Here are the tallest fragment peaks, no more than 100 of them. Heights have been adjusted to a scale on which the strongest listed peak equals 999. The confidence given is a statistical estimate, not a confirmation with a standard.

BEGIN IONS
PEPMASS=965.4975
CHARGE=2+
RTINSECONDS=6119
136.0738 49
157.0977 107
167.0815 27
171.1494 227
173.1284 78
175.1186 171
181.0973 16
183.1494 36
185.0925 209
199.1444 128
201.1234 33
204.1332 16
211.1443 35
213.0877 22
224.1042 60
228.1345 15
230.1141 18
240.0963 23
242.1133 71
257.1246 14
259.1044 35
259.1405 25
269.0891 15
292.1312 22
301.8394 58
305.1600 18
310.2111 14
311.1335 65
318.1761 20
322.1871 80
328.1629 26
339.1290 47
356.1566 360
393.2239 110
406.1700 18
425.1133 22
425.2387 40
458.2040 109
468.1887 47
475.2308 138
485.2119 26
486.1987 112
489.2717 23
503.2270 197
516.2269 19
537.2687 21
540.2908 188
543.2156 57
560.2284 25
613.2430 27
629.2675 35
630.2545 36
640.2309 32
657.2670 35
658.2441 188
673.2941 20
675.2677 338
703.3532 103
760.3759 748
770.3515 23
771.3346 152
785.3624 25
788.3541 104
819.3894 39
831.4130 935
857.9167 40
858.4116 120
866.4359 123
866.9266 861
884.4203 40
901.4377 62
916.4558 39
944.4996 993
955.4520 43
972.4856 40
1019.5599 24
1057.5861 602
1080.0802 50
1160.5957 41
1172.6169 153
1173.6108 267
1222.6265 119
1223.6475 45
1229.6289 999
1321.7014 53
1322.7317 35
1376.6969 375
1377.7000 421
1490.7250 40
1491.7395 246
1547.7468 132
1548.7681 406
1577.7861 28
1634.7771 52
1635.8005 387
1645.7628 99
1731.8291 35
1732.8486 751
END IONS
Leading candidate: VVPSGNFGDILAGYFAFR
Posterior probability: 99%
PTMs: none
Chemical formula: C92H132N22O24
Error: +1.0 ppm
Explained intensity: 57%
Cleavages seen: 16 of 17
Source protein: Threonine synthase (SMACR_08873, A0A8S8ZFR0)
Measured neutral mass: 1928.980 Da
Cleavage: one end was not made by the enzyme
What each peak is: [(136.07, "imm(Y)"), (157.10, "internal PS-28"), (167.08, "internal PS-18"), (171.15, "a2"), (175.12, "y1"), (185.09, "internal PS"), (199.14, "b2"), (224.10, "internal PSG-18"), (242.11, "internal PSG"), (259.10, "internal SGN"), (292.13, "internal AGY"), (305.16, "y2-17"), (322.19, "y2"), (356.16, "internal PSGN"), (393.22, "y3"), (406.17, "internal SGNF"), (503.23, "internal PSGNF"), (537.27, "b6-17"), (540.29, "y4"), (703.35, "y5"), (760.38, "y6"), (831.41, "y7"), (857.92, "y16-17(2+)"), (866.44, "y16(2+)"), (944.50, "y8"), (1057.59, "y9"), (1172.62, "y10"), (1229.63, "y11"), (1376.70, "y12"), (1377.70, "y12 isotope"), (1490.73, "y13"), (1547.75, "y14"), (1634.78, "y15"), (1731.83, "y16")]

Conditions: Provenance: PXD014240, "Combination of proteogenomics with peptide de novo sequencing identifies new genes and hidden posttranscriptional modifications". Species: Sordaria macrospora. Experimental condition: strain: R19027 (wild type); genotype: wild type; genome: PRJNA391581; material: mycelium; time: 7 days; medium: BMM liquid medium; method: trypsin digestion, pH 8. Protein digestion was performed with trypsin.